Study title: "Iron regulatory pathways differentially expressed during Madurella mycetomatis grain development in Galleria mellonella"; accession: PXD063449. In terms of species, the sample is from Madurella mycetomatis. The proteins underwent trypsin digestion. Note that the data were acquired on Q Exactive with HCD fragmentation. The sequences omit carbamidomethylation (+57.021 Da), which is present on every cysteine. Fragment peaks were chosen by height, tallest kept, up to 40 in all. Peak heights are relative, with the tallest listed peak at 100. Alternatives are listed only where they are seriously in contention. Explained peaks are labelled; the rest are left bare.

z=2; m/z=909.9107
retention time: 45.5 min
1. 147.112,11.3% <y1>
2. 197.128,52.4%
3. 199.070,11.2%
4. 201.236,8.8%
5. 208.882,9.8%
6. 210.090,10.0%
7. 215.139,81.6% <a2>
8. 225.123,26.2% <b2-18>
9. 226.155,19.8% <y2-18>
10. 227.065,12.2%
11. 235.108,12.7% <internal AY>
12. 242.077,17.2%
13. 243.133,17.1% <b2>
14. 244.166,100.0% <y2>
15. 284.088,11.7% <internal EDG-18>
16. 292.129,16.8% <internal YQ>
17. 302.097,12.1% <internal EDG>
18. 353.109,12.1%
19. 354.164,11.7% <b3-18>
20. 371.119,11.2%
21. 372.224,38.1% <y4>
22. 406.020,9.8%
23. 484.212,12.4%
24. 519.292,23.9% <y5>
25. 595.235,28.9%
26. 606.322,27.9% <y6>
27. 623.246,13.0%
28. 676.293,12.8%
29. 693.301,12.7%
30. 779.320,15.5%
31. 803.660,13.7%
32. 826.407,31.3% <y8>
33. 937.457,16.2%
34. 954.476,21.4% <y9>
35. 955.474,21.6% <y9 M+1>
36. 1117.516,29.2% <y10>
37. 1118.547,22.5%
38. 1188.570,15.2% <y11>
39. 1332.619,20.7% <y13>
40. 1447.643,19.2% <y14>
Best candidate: ELEDGSAYQGYSFGAPK - 0.99
PTMs: none
Formula: C81H115N19O29
Explained intensity: 65%
Bond coverage: 12 of 16
Observed mass: 1817.807 Da
Termini: one end was not made by the enzyme
Residues the ladder does not order: E1-L2, G5-S6, G10-Y11, G14-A15